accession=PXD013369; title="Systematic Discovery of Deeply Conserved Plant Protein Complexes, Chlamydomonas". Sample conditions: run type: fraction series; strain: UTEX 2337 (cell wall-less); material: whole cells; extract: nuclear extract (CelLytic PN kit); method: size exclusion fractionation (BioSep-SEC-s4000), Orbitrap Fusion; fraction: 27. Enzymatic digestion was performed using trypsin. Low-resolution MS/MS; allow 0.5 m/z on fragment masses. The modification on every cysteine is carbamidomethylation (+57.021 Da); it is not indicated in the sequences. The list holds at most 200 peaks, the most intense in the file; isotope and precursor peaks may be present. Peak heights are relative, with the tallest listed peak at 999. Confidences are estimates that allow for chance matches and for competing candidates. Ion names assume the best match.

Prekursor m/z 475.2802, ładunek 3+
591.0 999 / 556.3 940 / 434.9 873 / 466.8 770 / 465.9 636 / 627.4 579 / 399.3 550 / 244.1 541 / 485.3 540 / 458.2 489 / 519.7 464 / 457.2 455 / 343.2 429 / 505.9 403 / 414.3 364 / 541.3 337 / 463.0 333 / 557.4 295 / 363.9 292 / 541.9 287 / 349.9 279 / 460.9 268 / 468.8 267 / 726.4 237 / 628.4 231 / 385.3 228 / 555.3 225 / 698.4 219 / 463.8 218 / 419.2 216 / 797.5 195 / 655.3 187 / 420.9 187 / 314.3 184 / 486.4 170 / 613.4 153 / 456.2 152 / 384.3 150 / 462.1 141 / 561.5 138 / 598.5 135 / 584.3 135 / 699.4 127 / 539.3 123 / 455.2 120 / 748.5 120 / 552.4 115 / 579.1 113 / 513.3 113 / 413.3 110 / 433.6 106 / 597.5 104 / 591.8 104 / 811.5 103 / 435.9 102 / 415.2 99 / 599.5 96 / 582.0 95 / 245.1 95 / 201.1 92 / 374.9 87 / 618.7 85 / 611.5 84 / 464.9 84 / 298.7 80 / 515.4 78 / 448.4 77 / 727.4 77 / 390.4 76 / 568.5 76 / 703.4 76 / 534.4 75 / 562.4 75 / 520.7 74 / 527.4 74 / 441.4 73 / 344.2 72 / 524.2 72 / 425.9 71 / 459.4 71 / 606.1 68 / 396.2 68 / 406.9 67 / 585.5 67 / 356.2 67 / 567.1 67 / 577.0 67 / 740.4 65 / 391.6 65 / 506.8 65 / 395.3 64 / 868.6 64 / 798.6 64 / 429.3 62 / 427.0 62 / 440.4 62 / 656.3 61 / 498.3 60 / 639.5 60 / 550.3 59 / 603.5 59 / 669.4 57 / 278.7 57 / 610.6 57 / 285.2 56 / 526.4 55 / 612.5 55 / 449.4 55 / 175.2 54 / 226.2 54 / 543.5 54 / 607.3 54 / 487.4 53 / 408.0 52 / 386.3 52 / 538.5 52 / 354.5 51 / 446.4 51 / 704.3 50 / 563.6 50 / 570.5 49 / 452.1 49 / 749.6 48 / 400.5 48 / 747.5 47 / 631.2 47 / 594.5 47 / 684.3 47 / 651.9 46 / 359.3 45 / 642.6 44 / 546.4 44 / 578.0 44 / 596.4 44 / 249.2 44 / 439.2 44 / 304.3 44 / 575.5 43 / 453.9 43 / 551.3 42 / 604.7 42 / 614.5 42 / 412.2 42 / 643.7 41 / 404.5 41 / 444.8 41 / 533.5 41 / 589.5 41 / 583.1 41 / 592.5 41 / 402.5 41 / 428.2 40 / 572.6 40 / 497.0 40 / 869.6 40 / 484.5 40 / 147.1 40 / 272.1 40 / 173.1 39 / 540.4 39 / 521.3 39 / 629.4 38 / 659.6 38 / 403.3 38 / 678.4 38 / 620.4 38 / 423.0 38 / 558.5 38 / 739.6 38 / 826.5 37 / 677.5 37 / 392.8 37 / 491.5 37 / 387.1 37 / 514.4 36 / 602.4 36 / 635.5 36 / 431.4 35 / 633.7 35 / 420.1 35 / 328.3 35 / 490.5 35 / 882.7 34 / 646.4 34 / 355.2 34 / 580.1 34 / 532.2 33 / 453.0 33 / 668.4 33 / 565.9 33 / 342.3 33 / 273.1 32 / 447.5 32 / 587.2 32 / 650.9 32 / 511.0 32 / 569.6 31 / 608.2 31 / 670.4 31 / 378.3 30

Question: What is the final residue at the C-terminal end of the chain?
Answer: Lysine (K)

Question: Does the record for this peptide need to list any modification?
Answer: No, none to report.

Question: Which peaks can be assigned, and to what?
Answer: 147.1 (y1+ +K); 244.1 (y2+ +P); 343.2 (y3+ +V); 414.3 (y4+ +A); 485.3 (y5+ +A); 627.4 (y7+ +AA); 314.3 (y7++); 698.4 (y8+ +A); 349.9 (y8++); 385.3 (y9++ +A); 420.9 (y10++ +A); 384.3 (b4+); 584.3 (b6+ +AE); 655.3 (b7+ +A); 726.4 (b8+ +A); 363.9 (b8++); 797.5 (b9+ +A); 399.3 (b9++); 434.9 (b10++ +A); 505.9 (b12++ +AA); 541.3 (b13++ +A); 591.0 (b14++ +V); 582.0 (b14-H2O++); 556.3 (y6+ or y13++); 415.2 (y4+ 13C); 486.4 (y5+ 13C); 585.5 (b6+ 13C); 628.4 (y7+ 13C); 656.3 (b7+ 13C); 699.4 (y8+ 13C); 727.4 (b8+ 13C); 798.6 (b9+ 13C)

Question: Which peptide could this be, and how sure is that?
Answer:
1) AKLAAEAAAAAAAVPK 0.99